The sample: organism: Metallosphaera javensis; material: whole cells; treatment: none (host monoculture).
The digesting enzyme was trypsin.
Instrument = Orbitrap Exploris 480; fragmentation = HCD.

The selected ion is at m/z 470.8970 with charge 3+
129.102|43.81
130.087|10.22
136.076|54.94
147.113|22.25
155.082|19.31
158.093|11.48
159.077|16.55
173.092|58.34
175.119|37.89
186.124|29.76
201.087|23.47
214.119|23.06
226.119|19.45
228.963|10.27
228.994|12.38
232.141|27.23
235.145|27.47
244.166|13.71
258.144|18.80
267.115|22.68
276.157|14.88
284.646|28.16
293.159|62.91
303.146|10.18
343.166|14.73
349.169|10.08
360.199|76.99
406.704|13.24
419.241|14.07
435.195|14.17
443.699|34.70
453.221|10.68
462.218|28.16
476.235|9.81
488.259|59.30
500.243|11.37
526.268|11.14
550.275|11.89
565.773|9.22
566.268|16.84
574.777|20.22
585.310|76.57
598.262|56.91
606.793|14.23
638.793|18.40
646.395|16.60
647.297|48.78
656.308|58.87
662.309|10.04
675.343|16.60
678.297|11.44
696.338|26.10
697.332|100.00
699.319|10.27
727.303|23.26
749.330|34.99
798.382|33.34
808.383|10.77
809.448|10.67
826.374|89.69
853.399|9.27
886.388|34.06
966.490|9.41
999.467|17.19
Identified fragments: 136.076 imm. Y, 158.093 y1-NH3, 175.119 y1, 226.119 int(PQ), 232.141 y2, 235.145 a2, 284.646 y5-NH3++, 293.159 y5++, 349.169 b5++, 360.199 y3, 419.241 b3, 462.218 b7++, 488.259 y4, 565.773 y9-H2O++, 566.268 y9-NH3++, 574.777 y9++, 585.310 y5, 598.262 int(YRYD), 647.297 y10-H2O++, 656.308 y10++, 696.338 y6-H2O, 697.332 b5, 798.382 a6, 826.374 b6
Ranking:
* VYRYDEPQQGR (very strong)
Precursor mass error: +0.3 ppm
Intensity explained: 58%
Order taken from the database: Y4-D5
Likely also present: AENVIHASDAEEK [z=3] - 147.113 y1, 201.087 b2, 276.157 y2, 476.235 y4, 678.297 y6, 749.330 y7, 886.388 y8